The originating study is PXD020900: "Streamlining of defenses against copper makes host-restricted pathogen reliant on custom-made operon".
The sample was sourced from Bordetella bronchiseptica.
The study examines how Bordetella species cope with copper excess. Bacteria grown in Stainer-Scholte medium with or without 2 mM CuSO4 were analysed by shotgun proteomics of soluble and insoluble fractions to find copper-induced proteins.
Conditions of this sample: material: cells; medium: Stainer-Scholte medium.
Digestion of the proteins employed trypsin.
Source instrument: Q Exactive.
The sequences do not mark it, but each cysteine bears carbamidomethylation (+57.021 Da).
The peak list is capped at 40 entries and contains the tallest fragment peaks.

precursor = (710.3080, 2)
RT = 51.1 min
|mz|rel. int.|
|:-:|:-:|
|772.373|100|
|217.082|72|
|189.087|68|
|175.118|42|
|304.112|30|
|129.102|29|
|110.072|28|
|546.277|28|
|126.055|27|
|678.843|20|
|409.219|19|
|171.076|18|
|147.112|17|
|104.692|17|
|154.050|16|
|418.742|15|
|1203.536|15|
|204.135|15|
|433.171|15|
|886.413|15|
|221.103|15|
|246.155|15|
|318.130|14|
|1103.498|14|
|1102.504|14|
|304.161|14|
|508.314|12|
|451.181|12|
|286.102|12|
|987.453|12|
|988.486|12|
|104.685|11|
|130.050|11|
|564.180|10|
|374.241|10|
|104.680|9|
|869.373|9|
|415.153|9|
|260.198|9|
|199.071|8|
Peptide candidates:
1. SETDTNPEHYAR, probability 99%
Modifications: none | Elemental formula: C58H86N18O24 | Calculated mass: 1418.6062 Da | Precursor mass error: -3.4 ppm | Backbone bonds with an ion: 9 of 11 | Protein's organism: Bordetella bronchiseptica
Ions assigned: 110.072 immonium H, 175.118 y1, 189.087 a2, 199.071 b2-H2O, 217.082 b2, 246.155 y2, 318.130 b3, 409.219 y3, 546.277 y4, 772.373 y6, 886.413 y7, 987.453 y8, 1203.536 y10